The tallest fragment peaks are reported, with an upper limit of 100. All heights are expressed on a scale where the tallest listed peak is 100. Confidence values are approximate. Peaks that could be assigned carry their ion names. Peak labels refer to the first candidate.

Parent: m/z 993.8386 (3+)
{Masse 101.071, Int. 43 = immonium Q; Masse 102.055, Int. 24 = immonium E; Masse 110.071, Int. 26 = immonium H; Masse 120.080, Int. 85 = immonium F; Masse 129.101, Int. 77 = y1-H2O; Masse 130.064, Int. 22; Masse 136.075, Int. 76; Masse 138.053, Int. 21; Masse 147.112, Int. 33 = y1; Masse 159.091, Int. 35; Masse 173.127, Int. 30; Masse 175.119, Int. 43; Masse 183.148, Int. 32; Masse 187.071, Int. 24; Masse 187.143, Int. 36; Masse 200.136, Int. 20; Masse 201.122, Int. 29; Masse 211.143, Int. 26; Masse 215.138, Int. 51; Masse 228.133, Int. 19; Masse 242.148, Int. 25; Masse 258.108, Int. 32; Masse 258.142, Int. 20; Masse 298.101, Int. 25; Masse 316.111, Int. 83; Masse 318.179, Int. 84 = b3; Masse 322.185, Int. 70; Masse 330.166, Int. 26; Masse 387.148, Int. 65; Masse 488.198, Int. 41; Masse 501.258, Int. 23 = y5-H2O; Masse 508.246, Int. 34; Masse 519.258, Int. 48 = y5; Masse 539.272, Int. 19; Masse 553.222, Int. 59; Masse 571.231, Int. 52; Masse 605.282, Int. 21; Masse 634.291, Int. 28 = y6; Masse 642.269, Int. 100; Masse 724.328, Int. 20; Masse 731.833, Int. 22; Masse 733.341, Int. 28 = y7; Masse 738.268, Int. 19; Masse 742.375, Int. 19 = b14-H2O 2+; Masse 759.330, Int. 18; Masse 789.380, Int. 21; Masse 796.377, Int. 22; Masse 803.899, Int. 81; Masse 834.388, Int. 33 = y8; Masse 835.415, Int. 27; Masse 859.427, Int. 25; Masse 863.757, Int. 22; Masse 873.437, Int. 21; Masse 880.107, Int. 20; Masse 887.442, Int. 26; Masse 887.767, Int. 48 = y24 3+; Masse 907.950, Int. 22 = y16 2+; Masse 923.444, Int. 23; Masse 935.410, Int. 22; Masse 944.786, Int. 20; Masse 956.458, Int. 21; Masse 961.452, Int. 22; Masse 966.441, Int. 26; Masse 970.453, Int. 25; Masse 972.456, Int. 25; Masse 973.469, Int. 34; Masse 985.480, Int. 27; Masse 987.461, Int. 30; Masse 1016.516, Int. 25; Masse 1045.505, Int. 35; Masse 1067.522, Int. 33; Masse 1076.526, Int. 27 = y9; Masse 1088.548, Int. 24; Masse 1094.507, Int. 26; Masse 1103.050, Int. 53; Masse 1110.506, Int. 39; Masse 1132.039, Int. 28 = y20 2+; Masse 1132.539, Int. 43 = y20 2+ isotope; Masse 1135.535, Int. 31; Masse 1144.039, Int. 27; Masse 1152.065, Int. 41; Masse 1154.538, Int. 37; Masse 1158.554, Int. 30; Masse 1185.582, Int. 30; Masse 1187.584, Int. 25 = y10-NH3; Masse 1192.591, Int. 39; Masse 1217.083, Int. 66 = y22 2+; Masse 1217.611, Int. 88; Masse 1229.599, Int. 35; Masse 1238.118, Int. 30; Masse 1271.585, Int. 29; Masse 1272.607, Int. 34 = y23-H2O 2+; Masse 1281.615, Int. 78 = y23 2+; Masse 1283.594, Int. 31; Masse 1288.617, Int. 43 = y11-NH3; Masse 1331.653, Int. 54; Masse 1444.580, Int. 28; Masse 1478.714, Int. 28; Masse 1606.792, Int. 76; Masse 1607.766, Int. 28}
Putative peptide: FGIVEGLM[Oxidation]TTVHSITATQK[GG]TVDGPSMK isolated at M+1
Probability: 0.90
Other contenders: none close
Modifications: oxidation on M8 and a diglycine remnant of ubiquitin on K19; Elemental formula: C128H212N34O43S2; Calculated mass: 2977.4889 Da; Bonds covered: 11 of 26; Order not shown by the fragments: F1-I3, G6-L7, M8-V11, H12-Q18, G23-M26

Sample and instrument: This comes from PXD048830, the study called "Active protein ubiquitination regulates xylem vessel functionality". Species of origin: Arabidopsis thaliana. The sample: material: seedling; treatment: dexamethasone (DEX); dose: 10 uM; time: 6 h; medium: Murashige and Skoog medium; extract: ubiquitin remnant (K-ε-GG) peptide immunoprecipitation. The protease here was trypsin. MS instrument: Q Exactive Plus | fragmentation: HCD.